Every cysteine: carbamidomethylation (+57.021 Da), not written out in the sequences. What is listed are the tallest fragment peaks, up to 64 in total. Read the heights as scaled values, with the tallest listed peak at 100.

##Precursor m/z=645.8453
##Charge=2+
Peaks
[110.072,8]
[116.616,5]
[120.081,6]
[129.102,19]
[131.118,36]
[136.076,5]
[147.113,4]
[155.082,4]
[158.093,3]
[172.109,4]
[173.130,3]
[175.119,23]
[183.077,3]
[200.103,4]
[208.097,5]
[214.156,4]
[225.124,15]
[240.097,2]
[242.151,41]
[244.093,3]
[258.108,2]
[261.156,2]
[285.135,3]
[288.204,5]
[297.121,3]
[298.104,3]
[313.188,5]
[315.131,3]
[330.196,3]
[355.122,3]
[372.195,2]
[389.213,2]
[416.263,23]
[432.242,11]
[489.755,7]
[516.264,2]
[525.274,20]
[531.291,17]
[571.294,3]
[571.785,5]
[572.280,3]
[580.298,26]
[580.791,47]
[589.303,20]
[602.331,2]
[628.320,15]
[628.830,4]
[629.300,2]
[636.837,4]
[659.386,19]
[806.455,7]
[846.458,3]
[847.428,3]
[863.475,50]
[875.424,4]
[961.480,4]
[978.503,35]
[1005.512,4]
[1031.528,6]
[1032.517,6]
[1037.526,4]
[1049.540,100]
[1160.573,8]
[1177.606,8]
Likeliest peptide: IQADGFKDQLR
Chance of being right: 99%
Other candidates: none
Modified residues: none; Molecular formula: C56H91N17O18; Theoretical neutral mass: 1289.6728 Da; Matched intensity: 78%; Bonds covered: 10 of 10; Source protein: Isoform 3 of Dystonin (DST, Q03001-3); Taxon: Homo sapiens; Neutral mass: 1289.676 Da; Order not fixed by the main ion series: none
Ions assigned: imm(F) = 120.081, y1-NH3 = 158.093, internal QA-CO = 172.109, y1 = 175.119, internal QA = 200.103, a2 = 214.156, b2-NH3 = 225.124, b2 = 242.151, internal DQ = 244.093, y2 = 288.204, b3 = 313.188, internal QAD = 315.131, y5^2+ = 330.196, b7-NH3^2+ = 372.195, y3 = 416.263, y7^2+ = 432.242, y8^2+ = 489.755, y9-H2O^2+ = 516.264, y9^2+ = 525.274, y4 = 531.291, y10-H2O^2+ = 580.298, y10-NH3^2+ = 580.791, y10^2+ = 589.303, precursor-H2O^2+ = 636.837, y5 = 659.386, y6 = 806.455, a8 = 847.428, y7 = 863.475, b8 = 875.424, y8-NH3 = 961.480, y8 = 978.503, y9-H2O = 1031.528, y9-NH3 = 1032.517, y9 = 1049.540, y10-NH3 = 1160.573, y10 = 1177.606

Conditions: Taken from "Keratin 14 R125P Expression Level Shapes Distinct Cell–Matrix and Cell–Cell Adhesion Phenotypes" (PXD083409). Species of origin: Homo sapiens. Sample details: material: integrin adhesion complexes from keratinocytes; time: 72 h culture; extract: DTBP-crosslinked integrin adhesion complex isolation, in-gel trypsin digestion. Digestion protease: trypsin. Instrument | Q Exactive HF.